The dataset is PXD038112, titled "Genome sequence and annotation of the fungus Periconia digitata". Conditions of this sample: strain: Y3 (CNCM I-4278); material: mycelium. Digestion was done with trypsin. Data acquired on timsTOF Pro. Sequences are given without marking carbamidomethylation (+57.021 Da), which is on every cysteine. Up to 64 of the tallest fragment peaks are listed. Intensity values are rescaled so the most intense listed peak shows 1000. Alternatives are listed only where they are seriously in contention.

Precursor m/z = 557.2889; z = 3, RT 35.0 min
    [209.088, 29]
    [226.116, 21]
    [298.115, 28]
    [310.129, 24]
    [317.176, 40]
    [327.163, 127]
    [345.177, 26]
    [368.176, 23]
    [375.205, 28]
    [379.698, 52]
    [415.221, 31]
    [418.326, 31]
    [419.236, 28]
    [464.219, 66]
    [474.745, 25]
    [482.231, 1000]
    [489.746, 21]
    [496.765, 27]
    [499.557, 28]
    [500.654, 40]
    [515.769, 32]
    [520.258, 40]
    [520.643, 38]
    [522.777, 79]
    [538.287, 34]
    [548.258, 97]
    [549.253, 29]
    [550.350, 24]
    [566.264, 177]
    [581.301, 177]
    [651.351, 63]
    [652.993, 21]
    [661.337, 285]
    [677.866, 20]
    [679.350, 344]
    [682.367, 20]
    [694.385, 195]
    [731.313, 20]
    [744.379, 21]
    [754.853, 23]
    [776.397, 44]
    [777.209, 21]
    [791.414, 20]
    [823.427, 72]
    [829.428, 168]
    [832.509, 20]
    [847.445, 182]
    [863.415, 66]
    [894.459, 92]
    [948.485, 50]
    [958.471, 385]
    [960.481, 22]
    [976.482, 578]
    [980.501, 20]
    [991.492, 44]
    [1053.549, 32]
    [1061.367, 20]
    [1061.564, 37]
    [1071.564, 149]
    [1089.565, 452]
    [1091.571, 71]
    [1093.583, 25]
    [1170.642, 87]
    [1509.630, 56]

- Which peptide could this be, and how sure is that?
  1. EWLHLPAEIVPQTH - 99%

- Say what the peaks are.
  y4	482.231
b8	976.482
b9	1089.565
b8-18	958.471
b5	679.350
b5-18	661.337
y6	694.385
b7	847.445
y5	581.301
b4	566.264
b7-18	829.428
b9-18	1071.564
internal PQT	327.163
b4-18	548.258
y8	894.459
b10-18	1170.642
y7	823.427
y4-18	464.219
b6-18^2	379.698
a8	948.485
b6	776.397
a9	1061.564
b7-18^2	415.221
b2-18	298.115
internal HLPA	419.236
internal PQ	226.116
y12^2	677.866

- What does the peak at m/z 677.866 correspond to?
  The peak at m/z 677.866 is y12^2: the last 12 residues (LHLPAEIVPQTH), charge 2+.

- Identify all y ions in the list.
  y4, y5, y6, y7, y8 and y12.